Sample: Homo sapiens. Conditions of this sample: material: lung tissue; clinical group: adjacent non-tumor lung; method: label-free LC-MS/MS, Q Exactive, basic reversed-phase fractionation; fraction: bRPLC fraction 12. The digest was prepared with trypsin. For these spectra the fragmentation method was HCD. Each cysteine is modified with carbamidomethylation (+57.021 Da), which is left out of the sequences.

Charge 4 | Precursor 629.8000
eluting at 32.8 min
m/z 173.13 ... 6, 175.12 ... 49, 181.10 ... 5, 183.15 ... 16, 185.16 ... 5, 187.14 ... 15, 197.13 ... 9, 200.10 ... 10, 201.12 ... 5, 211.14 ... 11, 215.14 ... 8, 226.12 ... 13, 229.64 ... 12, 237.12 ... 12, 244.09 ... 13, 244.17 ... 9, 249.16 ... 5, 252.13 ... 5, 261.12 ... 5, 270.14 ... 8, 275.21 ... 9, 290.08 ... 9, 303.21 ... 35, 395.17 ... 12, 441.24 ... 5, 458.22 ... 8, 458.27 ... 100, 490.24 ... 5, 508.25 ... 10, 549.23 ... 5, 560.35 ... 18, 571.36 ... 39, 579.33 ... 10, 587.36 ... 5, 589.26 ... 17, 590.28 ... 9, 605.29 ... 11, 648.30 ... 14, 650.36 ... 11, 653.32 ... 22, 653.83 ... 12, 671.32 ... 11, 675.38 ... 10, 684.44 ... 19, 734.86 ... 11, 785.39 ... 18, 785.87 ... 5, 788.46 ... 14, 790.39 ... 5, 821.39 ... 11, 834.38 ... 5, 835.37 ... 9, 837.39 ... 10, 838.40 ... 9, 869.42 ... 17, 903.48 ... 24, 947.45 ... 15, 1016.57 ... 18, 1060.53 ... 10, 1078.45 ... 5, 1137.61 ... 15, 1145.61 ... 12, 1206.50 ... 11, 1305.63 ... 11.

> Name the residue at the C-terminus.
R = arginine.

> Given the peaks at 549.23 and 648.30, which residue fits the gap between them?
The gap equals 99.07 and corresponds to valine (V), which has a residue mass of 99.07.

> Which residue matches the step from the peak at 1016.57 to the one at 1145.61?
The interval measures 129.04 and matches glutamate (E), residue mass 129.04.

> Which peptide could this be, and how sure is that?
[+43.0058]-FKDDVMPATYCEIDLDKEKR
Probability: 0.99
Runners-up: -

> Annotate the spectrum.
175.12 y_1, 303.21 y_2, 560.35 y_4, 675.38 y_5, 788.46 y_6, 903.48 y_7, 1016.57 y_8, 1145.61 y_9, 1305.63 y_10, 653.32 y_10^2+, 734.86 y_11^2+, 490.24 y_11^3+, 785.39 y_12^2+, 869.42 y_14^2+, 549.23 b_4, 648.30 b_5, 252.13 internal PAT-H2O, 270.14 internal PAT, 458.22 internal KDDV